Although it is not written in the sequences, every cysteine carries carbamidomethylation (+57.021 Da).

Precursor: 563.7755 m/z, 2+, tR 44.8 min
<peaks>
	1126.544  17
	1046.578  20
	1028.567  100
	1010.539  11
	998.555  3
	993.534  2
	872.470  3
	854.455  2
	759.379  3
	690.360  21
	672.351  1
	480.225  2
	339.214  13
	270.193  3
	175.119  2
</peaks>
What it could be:
- RLS[+79.9663]PLSMSR (confident, 99%)
Chemical formula: C43H80N15O16PS
Mass error: -0.1 ppm
Explained intensity: 33%
Cleavages seen: 4 of 8
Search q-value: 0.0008
Cleavage: one end was not made by the enzyme
Explained peaks:
175.119 y1+
480.225 y4+
690.360 y6+
270.193 b2+
672.351 y6-H2O+
759.379 y7-H3PO4+
872.470 y8-H3PO4+
339.214 b3-H3PO4+
854.455 b8-H3PO4+
1126.544 prec+

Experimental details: This one is from Carassius carassius. Sample conditions: material: brain; extract: phosphopeptides (TiO2 enrichment). Proteins were cut into peptides with trypsin. Data were collected on Q Exactive.